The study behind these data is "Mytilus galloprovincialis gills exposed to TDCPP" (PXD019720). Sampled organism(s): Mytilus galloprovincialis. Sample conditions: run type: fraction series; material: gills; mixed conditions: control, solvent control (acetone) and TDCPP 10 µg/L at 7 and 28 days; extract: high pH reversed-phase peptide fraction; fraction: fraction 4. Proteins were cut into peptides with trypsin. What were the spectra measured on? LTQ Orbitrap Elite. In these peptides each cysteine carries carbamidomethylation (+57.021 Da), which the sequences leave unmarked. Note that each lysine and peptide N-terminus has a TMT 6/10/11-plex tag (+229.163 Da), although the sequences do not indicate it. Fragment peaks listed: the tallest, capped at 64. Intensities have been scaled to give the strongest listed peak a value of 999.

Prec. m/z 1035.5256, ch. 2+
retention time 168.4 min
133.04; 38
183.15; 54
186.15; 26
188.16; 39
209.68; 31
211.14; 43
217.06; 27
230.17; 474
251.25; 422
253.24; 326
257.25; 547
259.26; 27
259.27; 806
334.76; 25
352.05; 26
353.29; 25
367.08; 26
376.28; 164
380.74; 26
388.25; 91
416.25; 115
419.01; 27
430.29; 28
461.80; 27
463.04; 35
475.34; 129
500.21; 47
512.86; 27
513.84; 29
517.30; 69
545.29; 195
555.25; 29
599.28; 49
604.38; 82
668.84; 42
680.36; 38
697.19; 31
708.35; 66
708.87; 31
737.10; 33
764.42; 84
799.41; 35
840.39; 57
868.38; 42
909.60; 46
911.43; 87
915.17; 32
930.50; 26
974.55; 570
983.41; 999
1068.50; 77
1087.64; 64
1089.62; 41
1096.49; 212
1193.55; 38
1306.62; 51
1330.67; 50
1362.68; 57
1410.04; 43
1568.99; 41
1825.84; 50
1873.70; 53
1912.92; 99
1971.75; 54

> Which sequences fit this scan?
* WEYCDIPLCEVK | 0.99

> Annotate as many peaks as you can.
133.04 C(cam) immonium, 183.15 int(IP-CO), 211.14 int(IP), 230.17 intact tag, 376.28 y1, 388.25 a1, 416.25 b1, 475.34 y2, 500.21 int(PLCE), 517.30 a2, 545.29 b2, 599.28 int(PLCEV), 604.38 y3, 680.36 a3, 708.35 b3, 764.42 y4, 840.39 a4, 868.38 b4, 974.55 y6, 983.41 b5, 1068.50 a6, 1087.64 y7, 1096.49 b6, 1193.55 b7, 1306.62 b8, 1362.68 y9

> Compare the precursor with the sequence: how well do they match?
The calculated m/z comes out at 1035.5257, for an error of -0.1 ppm.

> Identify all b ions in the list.
b1, b2, b3, b4, b5, b6, b7 and b8.

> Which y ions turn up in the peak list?
y1, y2, y3, y4, y6, y7 and y9.